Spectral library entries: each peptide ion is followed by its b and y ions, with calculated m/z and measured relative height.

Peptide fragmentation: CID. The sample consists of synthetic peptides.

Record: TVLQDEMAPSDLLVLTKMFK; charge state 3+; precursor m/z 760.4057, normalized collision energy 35
#1 213.114 : 1 "y3²⁺"
#2 277.162 : 1 "y4²⁺"
#3 294.181 : 1 "y2"
#4 314.207 : 4 "b3"
#5 384.228 : 1 "y6²⁺"
#6 425.222 : 2 "y3"
#7 442.266 : 2 "b4"
#8 490.304 : 1 "y8²⁺"
#9 553.317 : 2 "y4"
#10 557.293 : 3 "b5"
#11 604.360 : 1 "y10²⁺"
#12 654.364 : 4 "y5"
#13 686.336 : 3 "b6"
#14 696.402 : 24 "y12²⁺"
#15 731.921 : 28 "y13²⁺"
#16 767.448 : 1 "y6"
#17 797.441 : 28 "y14²⁺"
#18 817.376 : 2 "b7"
#19 861.962 : 24 "y15²⁺"
#20 866.517 : 2 "y7"
#21 888.413 : 3 "b8"
#22 919.476 : 100 "y16²⁺"
#23 927.998 : 1 "b17²⁺"
#24 979.601 : 2 "y8"
#25 1067.052 : 3 "b19²⁺"
#26 1072.498 : 1 "b10"
#27 1089.581 : 2 "y19²⁺"
#28 1092.685 : 1 "y9"
#29 1187.525 : 1 "b11"
#30 1207.712 : 1 "y10"
#31 1294.744 : 1 "y11"
#32 1300.609 : 1 "b12"
#33 1391.797 : 2 "y12"
#34 1413.693 : 1 "b13"
#35 1462.834 : 1 "y13"
#36 1593.874 : 1 "y14"
#37 1726.893 : 1 "b16"
#38 1837.944 : 1 "y16"

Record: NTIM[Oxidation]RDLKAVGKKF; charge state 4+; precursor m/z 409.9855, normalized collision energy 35
#1 141.430 : 1 "y3³⁺"
#2 166.086 : 10 "y1"
#3 193.460 : 1 "y5³⁺"
#4 211.642 : 1 "y3²⁺"
#5 216.098 : 5 "b2"
#6 217.139 : 1 "y6³⁺"
#7 240.152 : 1 "y4²⁺"
#8 259.838 : 1 "y7³⁺"
#9 289.687 : 2 "y5²⁺"
#10 294.181 : 2 "y2"
#11 297.532 : 24 "y8³⁺"
#12 316.663 : 1 "b5²⁺"
#13 325.205 : 7 "y6²⁺"
#14 329.182 : 1 "b3"
#15 330.180 : 1 "b8³⁺"
#16 353.859 : 1 "b9³⁺"
#17 374.176 : 3 "b6²⁺"
#18 386.882 : 6 "b10³⁺"
#19 387.908 : 5 "y10³⁺"
#20 422.276 : 2 "y3"
#21 430.718 : 2 "b7²⁺"
#22 436.920 : 16 "y11³⁺"
#23 445.795 : 20 "y8²⁺"
#24 448.587 : 1 "b12³⁺"
#25 474.615 : 100 "y12³⁺"
#26 476.217 : 2 "b4"
#27 479.298 : 6 "y4"
#28 494.766 : 1 "b8²⁺"
#29 503.308 : 2 "y9²⁺"
#30 508.297 : 40 "y13³⁺"
#31 530.284 : 1 "b9²⁺"
#32 578.366 : 2 "y5"
#33 581.359 : 1 "y10²⁺"
#34 608.329 : 1 "b11²⁺"
#35 632.318 : 1 "b5"
#36 649.403 : 3 "y6"
#37 672.377 : 1 "b12²⁺"
#38 711.419 : 1 "y12²⁺"
#39 736.424 : 1 "b13²⁺"
#40 747.345 : 2 "b6"
#41 777.498 : 1 "y7"
#42 860.429 : 1 "b7"
#43 988.524 : 1 "b8"

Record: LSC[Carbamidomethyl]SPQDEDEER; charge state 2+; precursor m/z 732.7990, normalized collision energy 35
#1 304.162 : 6 "y2"
#2 361.154 : 2 "b3"
#3 433.204 : 7 "y3"
#4 448.186 : 9 "b4"
#5 460.683 : 1 "y7²⁺"
#6 509.210 : 16 "y8²⁺"
#7 545.239 : 1 "b5"
#8 548.231 : 11 "y4"
#9 552.726 : 5 "y9²⁺"
#10 632.741 : 57 "y10²⁺"
#11 673.297 : 4 "b6"
#12 676.257 : 64 "y11²⁺"
#13 677.274 : 24 "y5"
#14 788.324 : 8 "b7"
#15 792.301 : 18 "y6"
#16 917.367 : 2 "b8"
#17 920.359 : 3 "y7"
#18 1017.412 : 100 "y8"
#19 1032.394 : 5 "b9"
#20 1104.444 : 38 "y9"
#21 1161.436 : 3 "b10"
#22 1264.475 : 4 "y10"
#23 1290.479 : 3 "b11"

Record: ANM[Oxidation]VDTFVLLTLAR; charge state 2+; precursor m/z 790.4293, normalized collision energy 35
#1 246.156 : 8 "y2"
#2 333.123 : 18 "b3"
#3 359.240 : 30 "y3"
#4 393.266 : 2 "y7²⁺"
#5 432.191 : 16 "b4"
#6 460.288 : 100 "y4"
#7 517.324 : 3 "y9²⁺"
#8 547.218 : 16 "b5"
#9 573.372 : 73 "y5"
#10 624.372 : 9 "y11²⁺"
#11 648.266 : 13 "b6"
#12 686.456 : 82 "y6"
#13 697.889 : 31 "y12²⁺"
#14 754.911 : 13 "y13²⁺"
#15 785.524 : 17 "y7"
#16 795.334 : 2 "b7"
#17 894.403 : 32 "b8"
#18 932.593 : 46 "y8"
#19 1007.487 : 34 "b9"
#20 1033.641 : 43 "y9"
#21 1120.571 : 52 "b10"
#22 1148.667 : 89 "y10"
#23 1221.618 : 19 "b11"
#24 1247.736 : 55 "y11"
#25 1334.702 : 4 "b12"
#26 1394.771 : 3 "y12"
#27 1405.740 : 9 "b13"
#28 1508.814 : 1 "y13"

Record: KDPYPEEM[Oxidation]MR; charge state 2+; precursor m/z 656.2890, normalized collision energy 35
#1 244.129 : 25 "b2"
#2 301.153 : 3 "b5²⁺"
#3 306.159 : 3 "y2"
#4 341.182 : 7 "b3"
#5 356.144 : 5 "y5²⁺"
#6 404.670 : 17 "y6²⁺"
#7 430.195 : 11 "b7²⁺"
#8 453.195 : 15 "y3"
#9 486.202 : 26 "y7²⁺"
#10 503.713 : 9 "b8²⁺"
#11 504.245 : 21 "b4"
#12 534.728 : 41 "y8²⁺"
#13 569.233 : 20 "b9²⁺"
#14 582.237 : 17 "y4"
#15 592.242 : 42 "y9²⁺"
#16 601.298 : 9 "b5"
#17 711.280 : 8 "y5"
#18 730.341 : 5 "b6"
#19 808.333 : 100 "y6"
#20 859.383 : 6 "b7"
#21 971.396 : 9 "y7"
#22 1006.419 : 3 "b8"
#23 1068.449 : 93 "y8"
#24 1137.459 : 16 "b9"
#25 1183.476 : 23 "y9"

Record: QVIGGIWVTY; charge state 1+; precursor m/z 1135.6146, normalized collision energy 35
#1 341.218 : 2 "b3"
#2 382.197 : 1 "y3"
#3 398.240 : 1 "b4"
#4 568.277 : 12 "y4"
#5 568.345 : 12 "b6"
#6 681.361 : 2 "y5"
#7 738.382 : 1 "y6"
#8 754.425 : 11 "b7"
#9 795.404 : 3 "y7"
#10 853.493 : 40 "b8"
#11 908.488 : 6 "y8"
#12 954.541 : 100 "b9"

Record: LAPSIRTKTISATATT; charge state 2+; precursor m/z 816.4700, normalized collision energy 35
#1 282.181 : 1 "b3"
#2 292.150 : 1 "y3"
#3 369.213 : 1 "b4"
#4 393.198 : 1 "y4"
#5 434.274 : 1 "b8²⁺"
#6 447.251 : 1 "y9²⁺"
#7 464.235 : 3 "y5"
#8 482.297 : 1 "b5"
#9 484.798 : 2 "b9²⁺"
#10 541.340 : 2 "b10²⁺"
#11 551.267 : 4 "y6"
#12 575.825 : 1 "y11²⁺"
#13 584.856 : 1 "b11²⁺"
#14 620.375 : 4 "b12²⁺"
#15 632.367 : 1 "y12²⁺"
#16 638.398 : 7 "b6"
#17 664.351 : 2 "y7"
#18 670.898 : 7 "b13²⁺"
#19 675.883 : 3 "y13²⁺"
#20 706.417 : 25 "b14²⁺"
#21 724.409 : 100 "y14²⁺"
#22 739.446 : 15 "b7"
#23 756.941 : 25 "b15²⁺"
#24 759.928 : 7 "y15²⁺"
#25 765.399 : 7 "y8"
#26 867.541 : 18 "b8"
#27 893.494 : 2 "y9"
#28 968.589 : 8 "b9"
#29 994.542 : 2 "y10"
#30 1081.673 : 39 "b10"
#31 1150.643 : 7 "y11"
#32 1168.705 : 6 "b11"
#33 1239.742 : 11 "b12"
#34 1263.727 : 1 "y12"
#35 1340.790 : 2 "b13"
#36 1350.759 : 1 "y13"
#37 1411.827 : 2 "b14"
#38 1447.812 : 3 "y14"
#39 1512.874 : 1 "b15"

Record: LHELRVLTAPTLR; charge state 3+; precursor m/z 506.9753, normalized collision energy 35
#1 175.119 : 1 "y1"
#2 243.655 : 2 "y4²⁺"
#3 247.142 : 1 "b4²⁺"
#4 251.150 : 19 "b2"
#5 279.174 : 1 "y5²⁺"
#6 288.203 : 1 "y2"
#7 325.193 : 2 "b5²⁺"
#8 329.698 : 1 "y6²⁺"
#9 374.727 : 4 "b6²⁺"
#10 380.193 : 6 "b3"
#11 386.240 : 1 "y7²⁺"
#12 389.251 : 1 "y3"
#13 431.269 : 15 "b7²⁺"
#14 481.793 : 7 "b8²⁺"
#15 486.303 : 14 "y4"
#16 493.277 : 1 "b4"
#17 513.825 : 1 "y9²⁺"
#18 517.311 : 5 "b9²⁺"
#19 557.341 : 4 "y5"
#20 570.367 : 18 "y10²⁺"
#21 616.362 : 1 "b11²⁺"
#22 634.888 : 100 "y11²⁺"
#23 649.378 : 1 "b5"
#24 658.388 : 12 "y6"
#25 672.904 : 1 "b12²⁺"
#26 703.417 : 8 "y12²⁺"
#27 748.446 : 1 "b6"
#28 771.472 : 1 "y7"
#29 861.531 : 1 "b7"
#30 870.541 : 1 "y8"
#31 962.578 : 1 "b8"
#32 1033.615 : 1 "b9"
#33 1231.716 : 1 "b11"

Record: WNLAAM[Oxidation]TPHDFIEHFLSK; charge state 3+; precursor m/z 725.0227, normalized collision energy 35
#1 234.145 : 1 "y2"
#2 301.130 : 11 "b2"
#3 316.182 : 1 "y5²⁺"
#4 347.229 : 1 "y3"
#5 414.214 : 8 "b3"
#6 437.245 : 1 "y7²⁺"
#7 485.251 : 4 "b4"
#8 494.297 : 1 "y4"
#9 510.779 : 3 "y8²⁺"
#10 556.288 : 1 "b5"
#11 577.258 : 1 "b10²⁺"
#12 631.356 : 2 "y5"
#13 685.349 : 3 "y11²⁺"
#14 703.323 : 8 "b6"
#15 707.335 : 11 "b12²⁺"
#16 735.872 : 3 "y12²⁺"
#17 760.399 : 1 "y6"
#18 771.856 : 1 "b13²⁺"
#19 804.371 : 1 "b7"
#20 809.390 : 16 "y13²⁺"
#21 840.385 : 1 "b14²⁺"
#22 844.909 : 33 "y14²⁺"
#23 873.483 : 2 "y7"
#24 880.427 : 91 "y15²⁺"
#25 901.424 : 1 "b8"
#26 936.969 : 100 "y16²⁺"
#27 970.462 : 3 "b16²⁺"
#28 993.991 : 9 "y17²⁺"
#29 1013.978 : 2 "b17²⁺"
#30 1020.551 : 1 "y8"
#31 1038.483 : 1 "b9"
#32 1135.578 : 1 "y9"
#33 1153.510 : 1 "b10"
#34 1300.578 : 1 "b11"
#35 1369.690 : 1 "y11"
#36 1413.662 : 1 "b12"
#37 1470.738 : 1 "y12"

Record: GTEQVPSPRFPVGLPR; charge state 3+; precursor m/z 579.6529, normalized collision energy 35
#1 159.076 : 1 "b2"
#2 175.119 : 1 "y1"
#3 271.176 : 1 "y5²⁺"
#4 272.172 : 1 "y2"
#5 288.119 : 1 "b3"
#6 319.703 : 1 "y6²⁺"
#7 385.256 : 1 "y3"
#8 393.237 : 1 "y7²⁺"
#9 416.178 : 2 "b4"
#10 442.277 : 1 "y4"
#11 471.288 : 1 "y8²⁺"
#12 476.746 : 1 "b9²⁺"
#13 515.246 : 32 "b5"
#14 519.814 : 6 "y9²⁺"
#15 541.346 : 1 "y5"
#16 550.280 : 2 "b10²⁺"
#17 563.330 : 5 "y10²⁺"
#18 598.807 : 1 "b11²⁺"
#19 611.856 : 93 "y11²⁺"
#20 612.299 : 100 "b6"
#21 638.398 : 2 "y6"
#22 648.341 : 1 "b12²⁺"
#23 661.391 : 15 "y12²⁺"
#24 699.331 : 2 "b7"
#25 725.420 : 15 "y13²⁺"
#26 733.394 : 1 "b14²⁺"
#27 781.920 : 2 "b15²⁺"
#28 785.467 : 1 "y7"
#29 789.941 : 13 "y14²⁺"
#30 796.384 : 1 "b8"
#31 840.465 : 1 "y15²⁺"
#32 952.485 : 1 "b9"
#33 1038.621 : 1 "y9"
#34 1099.553 : 1 "b10"